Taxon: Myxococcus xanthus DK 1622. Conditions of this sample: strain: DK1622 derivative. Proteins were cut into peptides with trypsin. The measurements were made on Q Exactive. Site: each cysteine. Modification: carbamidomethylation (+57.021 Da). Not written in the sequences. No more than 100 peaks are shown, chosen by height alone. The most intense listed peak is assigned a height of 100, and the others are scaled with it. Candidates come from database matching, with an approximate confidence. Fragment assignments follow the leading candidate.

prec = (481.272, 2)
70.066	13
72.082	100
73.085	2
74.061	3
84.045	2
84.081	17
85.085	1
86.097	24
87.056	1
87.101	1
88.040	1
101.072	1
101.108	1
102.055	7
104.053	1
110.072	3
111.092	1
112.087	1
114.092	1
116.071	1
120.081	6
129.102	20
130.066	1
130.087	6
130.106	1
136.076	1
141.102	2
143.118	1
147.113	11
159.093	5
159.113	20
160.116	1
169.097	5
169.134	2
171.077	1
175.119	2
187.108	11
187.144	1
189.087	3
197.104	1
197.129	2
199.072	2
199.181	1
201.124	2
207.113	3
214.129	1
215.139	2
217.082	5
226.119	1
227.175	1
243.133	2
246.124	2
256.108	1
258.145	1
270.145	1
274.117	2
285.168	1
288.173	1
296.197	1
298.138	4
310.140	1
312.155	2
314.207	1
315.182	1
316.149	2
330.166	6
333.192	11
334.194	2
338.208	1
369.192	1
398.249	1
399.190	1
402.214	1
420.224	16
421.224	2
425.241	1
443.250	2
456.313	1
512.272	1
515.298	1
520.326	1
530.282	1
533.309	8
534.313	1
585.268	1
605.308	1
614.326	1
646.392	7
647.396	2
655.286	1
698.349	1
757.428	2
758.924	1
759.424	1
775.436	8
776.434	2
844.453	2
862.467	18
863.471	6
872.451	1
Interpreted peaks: 72.082 immonium V, 73.085 immonium V 13C, 84.045 immonium E-H2O, 84.081 immonium K-NH3, 85.085 immonium K-NH3 13C, 86.097 immonium L/I, 87.101 immonium L/I 13C, 101.108 immonium K, 102.055 immonium E, 129.102 y1-H2O, 130.087 y1-NH3, 130.106 y1-H2O 13C, 147.113 y1, 159.093 immonium W, 159.113 a2, 160.116 a2 13C, 169.097 b2-H2O, 187.108 b2, 189.087 int SE-CO, 199.072 int SE-H2O, 199.181 int LL-CO, 201.124 int LS, 215.139 int EL-CO, 217.082 int SE, 227.175 int LL, 243.133 int EL, 246.124 int SW-CO, 256.108 int SW-H2O, 274.117 int SW, 296.197 int LLS-H2O, 298.138 b3-H2O, 312.155 int SEL-H2O, 314.207 int LLS, 315.182 y2-H2O, 316.149 b3, 330.166 int SEL, 333.192 y2, 334.194 y2 13C, 402.214 y3-H2O, 420.224 y3, 421.224 y3 13C, 443.250 int SELL, 515.298 y4-H2O, 533.309 y4, 534.313 y4 13C, 646.392 y5, 647.396 y5 13C, 757.428 y6-H2O, 775.436 y6, 776.434 y6 13C, 844.453 y7-H2O, 862.467 y7, 863.471 y7 13C
Match: VSELLSWK
Certainty: confident, 99%
Elemental formula: C45H72N10O13
Bonds covered: 7 of 7
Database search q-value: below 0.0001
Source protein: prolyl oligopeptidase (MXAN_3129, Q1D7P1)
Position in protein: 98-105
Protein's organism: Myxococcus xanthus
Measured neutral mass: 960.529 Da
Residues whose order the peaks leave open: none